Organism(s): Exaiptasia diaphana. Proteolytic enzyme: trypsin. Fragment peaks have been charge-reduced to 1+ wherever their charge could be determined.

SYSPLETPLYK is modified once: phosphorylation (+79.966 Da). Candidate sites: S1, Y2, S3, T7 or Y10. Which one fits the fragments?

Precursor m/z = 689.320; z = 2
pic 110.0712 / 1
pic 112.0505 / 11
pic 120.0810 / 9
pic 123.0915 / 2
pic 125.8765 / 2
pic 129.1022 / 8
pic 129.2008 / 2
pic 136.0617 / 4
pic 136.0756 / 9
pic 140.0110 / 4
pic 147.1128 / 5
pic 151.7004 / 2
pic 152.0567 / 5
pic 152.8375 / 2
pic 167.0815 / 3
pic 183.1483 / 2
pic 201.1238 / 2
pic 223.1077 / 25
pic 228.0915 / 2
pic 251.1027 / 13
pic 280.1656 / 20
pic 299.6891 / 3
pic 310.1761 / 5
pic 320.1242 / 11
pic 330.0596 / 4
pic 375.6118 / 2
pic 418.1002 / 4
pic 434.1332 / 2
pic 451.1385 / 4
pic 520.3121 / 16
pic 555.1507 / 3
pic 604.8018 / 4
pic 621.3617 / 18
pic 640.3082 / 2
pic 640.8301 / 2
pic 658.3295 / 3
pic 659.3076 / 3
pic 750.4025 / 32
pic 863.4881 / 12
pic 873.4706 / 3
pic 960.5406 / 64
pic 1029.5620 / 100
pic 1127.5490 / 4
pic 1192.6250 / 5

Fits S3, not Y2: b(2) at 251.1027 and y(9) at 1127.5490. The fragment evidence, b(2) at 251.1027 and y(9) at 1127.5490, agrees with S3 but not with S1. Ion(s) y(5) at 621.3617, y(6) at 750.4025 and y(8) at 960.5406: match for S3, no match for T7. The modified residue is S3: SYS(ph)PLETPLYK.

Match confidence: 0.99
Assignments: y(1)-H2O = 129.10; imm. Y = 136.08; y(1) = 147.11; a(2) = 223.11; b(2) = 251.10; y(2) = 310.18; b(3)-H3PO4 = 320.12; b(3) = 418.10; y(4) = 520.31; y(5) = 621.36; b(6)-H3PO4 = 659.31; y(6) = 750.40; y(7) = 863.49; y(8) = 960.54; y(9)-H3PO4 = 1029.56; y(9) = 1127.55; y(10)-H3PO4 = 1192.63